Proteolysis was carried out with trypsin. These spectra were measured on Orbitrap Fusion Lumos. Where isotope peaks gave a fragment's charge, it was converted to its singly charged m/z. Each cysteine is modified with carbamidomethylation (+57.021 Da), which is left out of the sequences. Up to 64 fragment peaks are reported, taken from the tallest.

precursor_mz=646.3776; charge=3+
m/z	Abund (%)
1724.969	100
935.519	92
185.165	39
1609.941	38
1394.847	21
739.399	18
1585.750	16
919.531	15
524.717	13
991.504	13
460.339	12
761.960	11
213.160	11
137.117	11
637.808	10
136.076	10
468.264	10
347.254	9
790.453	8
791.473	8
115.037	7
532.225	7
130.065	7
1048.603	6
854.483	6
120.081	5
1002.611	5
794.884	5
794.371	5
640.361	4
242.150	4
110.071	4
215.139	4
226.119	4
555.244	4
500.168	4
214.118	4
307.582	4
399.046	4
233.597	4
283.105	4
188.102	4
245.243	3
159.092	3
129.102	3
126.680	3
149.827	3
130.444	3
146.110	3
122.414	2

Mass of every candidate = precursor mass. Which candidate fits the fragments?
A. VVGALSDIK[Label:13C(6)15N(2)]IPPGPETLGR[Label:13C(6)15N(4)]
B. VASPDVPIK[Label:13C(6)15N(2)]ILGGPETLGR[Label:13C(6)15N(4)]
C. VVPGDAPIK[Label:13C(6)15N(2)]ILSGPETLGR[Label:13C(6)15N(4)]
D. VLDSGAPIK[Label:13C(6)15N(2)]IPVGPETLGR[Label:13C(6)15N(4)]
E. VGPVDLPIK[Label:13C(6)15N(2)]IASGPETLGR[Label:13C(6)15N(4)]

D fits best. Ion types: b and y; matched: 3 for A, 3 for B, 3 for C, 12 for D and 4 for E.

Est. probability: 0.99
What each peak is: [(242.150, "y(2)"), (739.399, "y(7)"), (935.519, "y(9)"), (468.264, "y(9)^2"), (1048.603, "y(10)"), (1394.847, "y(13)"), (761.960, "y(15)^2"), (1609.941, "y(16)"), (1724.969, "y(17)"), (919.531, "y(18)^2"), (213.160, "b(2)"), (1002.611, "b(10)"), (854.483, "y(17)-NH3^2"), (185.165, "a(2)"), (215.139, "int TL"), (226.119, "int GAP"), (347.254, "int PIK[Label:13C(6)15N(2)]"), (460.339, "int PIK[Label:13C(6)15N(2)]I")]